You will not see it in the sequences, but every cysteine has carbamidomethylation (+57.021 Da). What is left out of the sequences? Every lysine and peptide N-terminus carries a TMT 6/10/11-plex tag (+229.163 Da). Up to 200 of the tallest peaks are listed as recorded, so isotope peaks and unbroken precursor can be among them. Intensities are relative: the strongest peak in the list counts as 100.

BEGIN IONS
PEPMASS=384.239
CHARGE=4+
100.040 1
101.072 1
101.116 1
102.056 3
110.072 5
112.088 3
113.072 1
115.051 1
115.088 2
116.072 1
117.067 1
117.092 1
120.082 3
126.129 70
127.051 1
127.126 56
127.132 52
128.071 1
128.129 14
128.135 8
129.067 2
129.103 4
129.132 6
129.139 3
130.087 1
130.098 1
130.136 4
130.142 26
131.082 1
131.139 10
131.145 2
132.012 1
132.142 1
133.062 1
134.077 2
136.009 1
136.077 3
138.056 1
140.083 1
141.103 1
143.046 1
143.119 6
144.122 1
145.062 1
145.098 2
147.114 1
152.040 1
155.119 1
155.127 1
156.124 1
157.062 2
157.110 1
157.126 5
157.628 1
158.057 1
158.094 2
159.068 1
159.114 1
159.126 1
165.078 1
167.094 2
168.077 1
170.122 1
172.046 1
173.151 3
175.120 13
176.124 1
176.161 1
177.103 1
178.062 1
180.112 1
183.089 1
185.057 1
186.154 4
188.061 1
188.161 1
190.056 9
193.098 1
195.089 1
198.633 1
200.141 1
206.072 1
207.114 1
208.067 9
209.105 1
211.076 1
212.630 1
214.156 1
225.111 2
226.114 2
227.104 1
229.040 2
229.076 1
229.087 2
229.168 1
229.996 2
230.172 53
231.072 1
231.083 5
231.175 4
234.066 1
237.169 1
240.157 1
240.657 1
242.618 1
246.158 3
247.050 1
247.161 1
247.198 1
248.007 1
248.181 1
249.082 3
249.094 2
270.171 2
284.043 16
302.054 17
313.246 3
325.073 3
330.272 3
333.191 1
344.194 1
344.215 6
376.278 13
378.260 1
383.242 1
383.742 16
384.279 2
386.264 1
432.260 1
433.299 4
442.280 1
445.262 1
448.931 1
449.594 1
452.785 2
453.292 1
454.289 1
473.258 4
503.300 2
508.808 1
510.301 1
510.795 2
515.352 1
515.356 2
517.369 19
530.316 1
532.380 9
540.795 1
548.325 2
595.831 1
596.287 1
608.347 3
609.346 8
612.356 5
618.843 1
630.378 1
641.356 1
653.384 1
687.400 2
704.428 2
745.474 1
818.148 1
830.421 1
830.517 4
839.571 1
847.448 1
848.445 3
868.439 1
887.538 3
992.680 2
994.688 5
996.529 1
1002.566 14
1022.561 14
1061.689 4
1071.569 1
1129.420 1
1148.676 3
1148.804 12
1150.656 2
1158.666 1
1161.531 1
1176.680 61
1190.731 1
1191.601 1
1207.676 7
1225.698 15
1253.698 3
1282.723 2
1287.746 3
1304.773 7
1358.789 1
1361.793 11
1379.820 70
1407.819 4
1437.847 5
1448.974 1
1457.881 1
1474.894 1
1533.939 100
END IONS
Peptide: NEKGDRK [90%]
Modifications: only the fixed ones; Elemental formula: C57[13C]12H119N16[15N]3O19; Share of listed intensity explained: 48%; Backbone bonds with an ion: 6 of 6; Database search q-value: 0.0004; Source protein: Chaperone protein DnaK (dnaK, Q0K757); Stretches of unproven order: none
Labelled peaks:
1533.94 → precursor
126.13 → tag reporter
127.13 → tag reporter
230.17 → tag ion
127.13 → tag reporter
130.14 → tag reporter
128.13 → tag reporter
1002.57 → b5
376.28 → y1
131.14 → tag reporter
532.38 → y2
128.14 → tag reporter
129.13 → tag reporter
344.22 → b1
1061.69 → y5
231.18 → tag ion M+1
830.52 → b3
130.14 → tag reporter
473.26 → b2
112.09 → imm(R-NH3)
102.06 → imm(E)
129.14 → tag reporter
887.54 → b4
704.43 → y4
515.36 → y2-NH3
687.40 → y4-NH3
131.15 → tag reporter
1158.67 → b6
1190.73 → y6
445.26 → a2
630.38 → y3-NH3
132.14 → tag reporter M+1

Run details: Species: Cupriavidus necator H16. Enzyme used for proteolysis: trypsin. Instrument used: Q Exactive. Multiply charged fragments may be listed at their singly charged m/z, since the data were charge-deconvoluted.